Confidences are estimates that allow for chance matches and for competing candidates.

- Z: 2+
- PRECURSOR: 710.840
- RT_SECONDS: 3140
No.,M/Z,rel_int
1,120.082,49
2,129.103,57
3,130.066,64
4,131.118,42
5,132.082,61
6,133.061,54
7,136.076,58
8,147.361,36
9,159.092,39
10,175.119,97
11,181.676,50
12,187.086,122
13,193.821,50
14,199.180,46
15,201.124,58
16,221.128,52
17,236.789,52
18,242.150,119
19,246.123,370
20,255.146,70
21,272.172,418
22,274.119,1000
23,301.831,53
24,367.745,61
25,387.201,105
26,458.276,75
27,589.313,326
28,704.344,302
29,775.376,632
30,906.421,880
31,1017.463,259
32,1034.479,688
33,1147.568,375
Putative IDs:
1. SWLQMADMSVPR (very high)
Formula: C61H97N17O18S2; Intensity explained: 86%; Bonds covered: 9 of 11; Measured neutral mass: 1419.665 Da
Ions assigned: 175.119 is y1, 272.172 is y2, 458.276 is y4, 589.313 is y5, 704.344 is y6, 775.376 is y7, 906.421 is y8, 1034.479 is y9, 1147.568 is y10, 274.119 is b2, 387.201 is b3, 255.146 is y2-NH3, 1017.463 is y9-NH3, 246.123 is a2, 242.150 is internal LQ, 159.092 is W immonium

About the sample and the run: Biological source: Homo sapiens. MS/MS fragmentation: HCD.